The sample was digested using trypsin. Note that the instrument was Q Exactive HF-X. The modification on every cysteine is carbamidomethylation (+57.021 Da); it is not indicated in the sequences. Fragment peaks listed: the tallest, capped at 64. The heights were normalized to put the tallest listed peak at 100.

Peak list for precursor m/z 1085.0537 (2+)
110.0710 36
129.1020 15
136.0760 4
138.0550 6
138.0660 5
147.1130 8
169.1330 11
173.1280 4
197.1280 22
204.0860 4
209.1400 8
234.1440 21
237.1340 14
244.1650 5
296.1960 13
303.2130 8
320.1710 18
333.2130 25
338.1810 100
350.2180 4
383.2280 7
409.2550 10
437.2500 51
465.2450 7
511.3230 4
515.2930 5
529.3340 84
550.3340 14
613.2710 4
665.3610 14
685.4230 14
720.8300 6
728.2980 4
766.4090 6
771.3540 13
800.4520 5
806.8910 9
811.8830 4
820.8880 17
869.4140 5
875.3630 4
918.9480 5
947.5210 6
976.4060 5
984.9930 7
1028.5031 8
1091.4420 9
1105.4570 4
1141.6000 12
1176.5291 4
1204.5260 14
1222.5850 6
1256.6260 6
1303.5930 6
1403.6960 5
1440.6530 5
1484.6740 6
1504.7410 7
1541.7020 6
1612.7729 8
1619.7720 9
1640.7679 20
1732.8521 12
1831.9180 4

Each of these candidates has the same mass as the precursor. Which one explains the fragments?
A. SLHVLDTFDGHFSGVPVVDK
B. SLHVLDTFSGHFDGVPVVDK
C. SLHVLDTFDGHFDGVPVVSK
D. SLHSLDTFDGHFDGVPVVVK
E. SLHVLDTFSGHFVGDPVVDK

The answer is C.

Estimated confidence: very high
Fragment matches:
147.1130,y1
234.1440,y2
333.2130,y3
529.3340,y5
685.4230,y7
800.4520,y8
947.5210,y9
1141.6000,y11
1256.6260,y12
1403.6960,y13
1504.7410,y14
1619.7720,y15
1732.8521,y16
1831.9180,y17
984.9930,y18++
338.1810,b3
437.2500,b4
550.3340,b5
665.3610,b6
766.4090,b7
1028.5031,b9
1222.5850,b11
1484.6740,b13
1541.7020,b14
771.3540,b14++
1640.7679,b15
820.8880,b15++
869.4140,b16++
918.9480,b17++
129.1020,y1-H2O
511.3230,y5-H2O
320.1710,b3-H2O
811.8830,b15-H2O++
173.1280,a2
409.2550,a4
1612.7729,a15
169.1330,int. VP-CO
197.1280,int. VP
209.1400,int. HV-CO
237.1340,int. HV
296.1960,int. VPV
350.2180,int. LHV
383.2280,int. PVVS
465.2450,int. HVLD
110.0710,H immonium